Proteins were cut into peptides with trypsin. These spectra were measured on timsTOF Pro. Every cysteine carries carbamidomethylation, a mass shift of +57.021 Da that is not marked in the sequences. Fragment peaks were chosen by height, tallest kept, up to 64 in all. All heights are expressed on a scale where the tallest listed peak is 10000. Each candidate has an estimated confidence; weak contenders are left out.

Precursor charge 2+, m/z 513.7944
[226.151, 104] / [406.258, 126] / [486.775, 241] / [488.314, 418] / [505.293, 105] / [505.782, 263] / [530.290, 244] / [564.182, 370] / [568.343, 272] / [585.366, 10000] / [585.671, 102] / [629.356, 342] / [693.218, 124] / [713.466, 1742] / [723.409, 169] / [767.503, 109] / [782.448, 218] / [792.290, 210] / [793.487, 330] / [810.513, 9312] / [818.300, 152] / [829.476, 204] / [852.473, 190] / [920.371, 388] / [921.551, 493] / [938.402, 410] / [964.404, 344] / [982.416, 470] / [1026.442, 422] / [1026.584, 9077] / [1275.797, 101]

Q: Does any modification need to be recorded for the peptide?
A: No, none to report.

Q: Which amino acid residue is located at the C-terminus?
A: It is arginine (R).

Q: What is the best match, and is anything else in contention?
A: SEPKPSLIR
Confidence: 99%

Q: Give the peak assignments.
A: 488.314 y4, 585.366 y5, 713.466 y6, 810.513 y7, 852.473 b8, 568.343 y5-NH3, 793.487 y7-NH3, 921.551 y8-H2O, 1026.584 prec, 226.151 internal-PK